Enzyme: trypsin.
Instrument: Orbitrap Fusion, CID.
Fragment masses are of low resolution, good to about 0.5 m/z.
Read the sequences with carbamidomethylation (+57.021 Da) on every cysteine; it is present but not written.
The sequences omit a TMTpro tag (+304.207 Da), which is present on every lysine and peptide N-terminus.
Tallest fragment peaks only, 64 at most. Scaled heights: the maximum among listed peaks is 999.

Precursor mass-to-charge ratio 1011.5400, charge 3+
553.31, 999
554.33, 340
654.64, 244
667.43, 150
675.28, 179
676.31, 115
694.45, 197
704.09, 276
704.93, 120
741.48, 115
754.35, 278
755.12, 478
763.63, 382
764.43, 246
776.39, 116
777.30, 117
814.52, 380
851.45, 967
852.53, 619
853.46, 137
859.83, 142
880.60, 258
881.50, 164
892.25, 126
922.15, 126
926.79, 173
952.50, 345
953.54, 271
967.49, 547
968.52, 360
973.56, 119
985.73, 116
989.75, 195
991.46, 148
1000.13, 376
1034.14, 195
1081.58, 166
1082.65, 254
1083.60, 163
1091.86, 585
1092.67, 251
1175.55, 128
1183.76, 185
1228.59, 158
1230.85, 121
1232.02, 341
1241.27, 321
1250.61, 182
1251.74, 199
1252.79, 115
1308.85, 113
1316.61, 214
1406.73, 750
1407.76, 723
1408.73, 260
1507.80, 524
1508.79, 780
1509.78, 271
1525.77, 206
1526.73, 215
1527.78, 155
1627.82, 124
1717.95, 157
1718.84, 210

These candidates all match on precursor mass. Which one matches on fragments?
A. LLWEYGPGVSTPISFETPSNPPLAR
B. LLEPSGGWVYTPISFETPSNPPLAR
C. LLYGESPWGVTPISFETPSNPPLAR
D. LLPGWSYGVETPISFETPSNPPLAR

C = LLYGESPWGVTPISFETPSNPPLAR. Number of matched b and y ions: 13 for A, 13 for B, 18 for C and 13 for D.

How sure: 99%
Fragment assignments: 553.31 is y5; 667.43 is y6; 754.35 is y7; 851.45 is y8; 952.50 is y9; 1081.58 is y10; 1228.59 is y11; 1525.77 is y14; 763.63 is y14^2; 892.25 is y17^2; 1251.74 is y23^2; 694.45 is b3; 880.60 is b5; 967.49 is b6; 1250.61 is b8; 1406.73 is b10; 1507.80 is b11; 1717.95 is b13; 1091.86 is b17^2; 1183.76 is b19^2; 1082.65 is b17-H2O^2; 554.33 is y5 M+1; 852.53 is y8 M+1; 881.50 is b5 M+1; 968.52 is b6 M+1; 1407.76 is b10 M+1; 1526.73 is y14 M+1